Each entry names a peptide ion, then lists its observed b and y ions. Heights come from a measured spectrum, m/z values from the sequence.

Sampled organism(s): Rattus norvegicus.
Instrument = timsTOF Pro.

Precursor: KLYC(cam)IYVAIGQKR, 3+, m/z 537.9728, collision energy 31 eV
```
336.711 (50) [y6^2]
405.250 (23) [b3]
431.272 (26) [y3]
470.752 (53) [b7^2]
488.294 (41) [y4]
506.270 (36) [b8^2]
565.280 (40) [b4]
601.378 (42) [y5]
672.415 (100) [y6]
678.364 (24) [b5]
685.866 (47) [y11^2]
771.484 (66) [y7]
841.428 (34) [b6]
934.547 (18) [y8]
940.496 (30) [b7]
1011.533 (33) [b8]
1047.631 (72) [y9]
```

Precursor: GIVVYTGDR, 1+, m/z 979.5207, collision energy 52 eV
```
270.181 (72) [b3]
369.250 (81) [b4]
611.278 (100) [y5]
710.347 (81) [y6]
809.415 (49) [y7]
```

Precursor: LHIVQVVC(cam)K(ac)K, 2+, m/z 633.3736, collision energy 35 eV
```
251.150 (100) [b2]
317.218 (34) [y2]
364.234 (71) [b3]
463.303 (54) [b4]
477.249 (67) [y3]
576.317 (64) [y4]
591.361 (64) [b5]
675.386 (22) [y5]
690.430 (32) [b6]
789.498 (18) [b7]
803.444 (41) [y6]
902.513 (34) [y7]
949.529 (29) [b8]
1015.597 (87) [y8]
1119.634 (25) [b9]
1152.656 (14) [y9]
```

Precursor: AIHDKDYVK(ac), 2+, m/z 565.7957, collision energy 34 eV
```
322.187 (52) [b3]
437.214 (43) [b4]
451.255 (17) [y3]
565.309 (29) [b5]
566.282 (67) [y4]
694.377 (32) [y5]
809.404 (26) [y6]
946.463 (100) [y7]
```

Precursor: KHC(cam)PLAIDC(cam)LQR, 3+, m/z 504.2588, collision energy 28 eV
```
318.668 (51) [b5^2]
346.163 (70) [y5^2]
416.262 (38) [y3]
426.192 (36) [b3]
468.242 (42) [b8^2]
576.292 (51) [y4]
636.329 (28) [b5]
691.319 (64) [y5]
707.366 (100) [b6]
804.403 (25) [y6]
820.450 (23) [b7]
875.440 (12) [y7]
1095.507 (13) [b9]
```

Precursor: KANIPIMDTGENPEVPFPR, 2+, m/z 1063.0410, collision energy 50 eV
```
427.266 (69) [b4]
516.293 (100) [y4]
615.361 (70) [y5]
841.457 (60) [y7]
955.500 (49) [y8]
1141.564 (69) [y10]
1170.582 (25) [b11]
1242.611 (49) [y11]
1357.638 (56) [y12]
```

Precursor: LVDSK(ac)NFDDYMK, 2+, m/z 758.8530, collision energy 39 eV
```
213.160 (42) [b2]
278.153 (39) [y2]
328.187 (100) [b3]
441.217 (34) [y3]
556.244 (27) [y4]
585.324 (30) [b5]
671.271 (23) [y5]
699.367 (22) [b6]
818.339 (38) [y6]
846.436 (10) [b7]
932.382 (53) [y7]
961.463 (10) [b8]
1076.490 (4) [b9]
1102.487 (10) [y8]
1189.519 (31) [y9]
1304.546 (36) [y10]
1403.615 (23) [y11]
```

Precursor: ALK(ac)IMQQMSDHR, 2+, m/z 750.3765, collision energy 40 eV
```
312.178 (22) [y2]
355.234 (100) [b3]
427.205 (20) [y3]
468.318 (24) [b4]
514.237 (34) [y4]
599.359 (15) [b5]
645.277 (53) [y5]
727.417 (16) [b6]
773.336 (32) [y6]
855.476 (13) [b7]
901.394 (46) [y7]
986.516 (14) [b8]
1032.435 (43) [y8]
1145.519 (30) [y9]
1188.575 (7) [b10]
1315.625 (8) [y10]
```

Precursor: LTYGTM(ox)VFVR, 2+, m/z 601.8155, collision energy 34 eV
```
274.187 (37) [y2]
421.256 (39) [y3]
520.324 (13) [y4]
536.271 (25) [b5]
667.360 (37) [y5]
683.307 (22) [b6]
768.407 (44) [y6]
825.429 (39) [y7]
988.492 (100) [y8]
1028.512 (25) [b9]
1089.540 (26) [y9]
```

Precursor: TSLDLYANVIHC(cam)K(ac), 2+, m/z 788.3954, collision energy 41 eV
```
302.171 (49) [b3]
349.154 (35) [y2]
417.198 (47) [b4]
486.213 (100) [y3]
530.282 (56) [b5]
599.297 (32) [y4]
693.345 (20) [b6]
698.365 (34) [y5]
764.383 (26) [b7]
812.408 (31) [y6]
878.425 (5) [b8]
883.445 (91) [y7]
1046.509 (54) [y8]
1090.578 (17) [b10]
1159.593 (36) [y9]
1274.620 (27) [y10]
```